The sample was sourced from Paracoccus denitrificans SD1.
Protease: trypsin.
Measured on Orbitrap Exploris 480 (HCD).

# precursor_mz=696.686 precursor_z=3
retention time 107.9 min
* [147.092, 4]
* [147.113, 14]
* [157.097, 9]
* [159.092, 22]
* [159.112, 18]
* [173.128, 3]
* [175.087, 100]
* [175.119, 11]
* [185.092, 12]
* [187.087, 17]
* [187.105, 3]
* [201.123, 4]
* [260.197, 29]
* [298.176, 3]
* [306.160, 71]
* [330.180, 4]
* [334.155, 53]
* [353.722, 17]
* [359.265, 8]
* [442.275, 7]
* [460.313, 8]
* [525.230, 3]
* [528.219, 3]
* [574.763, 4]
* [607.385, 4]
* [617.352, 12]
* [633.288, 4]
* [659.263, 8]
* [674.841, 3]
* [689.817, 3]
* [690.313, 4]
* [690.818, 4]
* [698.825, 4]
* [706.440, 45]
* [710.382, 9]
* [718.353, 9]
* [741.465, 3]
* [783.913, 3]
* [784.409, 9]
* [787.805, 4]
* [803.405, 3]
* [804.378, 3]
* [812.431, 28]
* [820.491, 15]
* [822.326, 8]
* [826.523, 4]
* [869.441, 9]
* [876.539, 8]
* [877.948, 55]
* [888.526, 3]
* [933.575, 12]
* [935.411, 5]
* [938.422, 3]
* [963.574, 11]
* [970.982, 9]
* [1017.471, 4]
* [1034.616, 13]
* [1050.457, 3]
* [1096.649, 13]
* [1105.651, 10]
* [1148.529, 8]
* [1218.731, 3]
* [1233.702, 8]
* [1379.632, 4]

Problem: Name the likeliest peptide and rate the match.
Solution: FWMGFGEHYINVFTVLK
Reliability: confident, 99%

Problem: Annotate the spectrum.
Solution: 147.113: y1, 159.092: immonium W, 173.128: int. TV-28, 201.123: int. TV, 260.197: y2, 306.160: a2, 334.155: b2, 359.265: y3, 460.313: y4, 607.385: y5, 617.352: y10(2+), 706.440: y6, 710.382: y12(2+), 783.913: y13(2+), 812.431: y14(2+), 820.491: y7, 869.441: y15-17(2+), 877.948: y15(2+), 933.575: y8, 970.982: y16(2+), 1096.649: y9, 1233.702: y10

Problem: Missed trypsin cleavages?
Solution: Zero.